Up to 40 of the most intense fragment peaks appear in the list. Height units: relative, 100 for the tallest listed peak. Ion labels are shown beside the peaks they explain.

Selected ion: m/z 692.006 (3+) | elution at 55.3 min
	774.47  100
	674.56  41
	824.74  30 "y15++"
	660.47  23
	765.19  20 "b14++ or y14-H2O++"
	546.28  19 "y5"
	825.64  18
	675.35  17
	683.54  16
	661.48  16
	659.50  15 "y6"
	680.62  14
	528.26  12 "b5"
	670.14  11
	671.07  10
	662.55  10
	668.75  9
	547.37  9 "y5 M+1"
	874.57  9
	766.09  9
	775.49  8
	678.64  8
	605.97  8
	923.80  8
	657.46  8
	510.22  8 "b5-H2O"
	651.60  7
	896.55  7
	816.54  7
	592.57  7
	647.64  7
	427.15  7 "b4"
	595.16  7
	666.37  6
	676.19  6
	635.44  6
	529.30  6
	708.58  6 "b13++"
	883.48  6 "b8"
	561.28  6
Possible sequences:
- VEVVTPEENM[+15.9949]GDVIGDLNK (90%)
PTMs: oxidation on M10 | Monoisotopic mass: 2072.9936 Da | Bonds covered: 5 of 18 | Observed mass: 2072.996 Da

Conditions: Proteins were proteolysed with trypsin. Spectra from LTQ Orbitrap Velos, fragmentation method CID. MS2 resolution: low (0.5 m/z tolerance).